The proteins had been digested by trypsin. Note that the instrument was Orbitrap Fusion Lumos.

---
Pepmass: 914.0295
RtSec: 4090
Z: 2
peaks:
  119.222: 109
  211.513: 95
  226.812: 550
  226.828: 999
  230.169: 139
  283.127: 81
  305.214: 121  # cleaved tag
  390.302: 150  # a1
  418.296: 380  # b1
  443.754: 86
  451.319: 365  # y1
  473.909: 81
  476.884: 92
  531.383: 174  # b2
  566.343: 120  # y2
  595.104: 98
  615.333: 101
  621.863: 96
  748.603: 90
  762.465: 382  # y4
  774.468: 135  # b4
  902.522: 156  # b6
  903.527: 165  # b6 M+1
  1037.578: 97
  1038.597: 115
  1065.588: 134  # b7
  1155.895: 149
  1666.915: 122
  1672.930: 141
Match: (tmtpro)-LIQDAGYPVDK(tmtpro) - 0.99
PTMs: a TMTpro tag on the N-terminus and a TMTpro tag on K11 | Monoisotopic mass: 1826.0435 Da | Precursor mass error: +0.5 ppm | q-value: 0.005 | Measured neutral mass: 1826.044 Da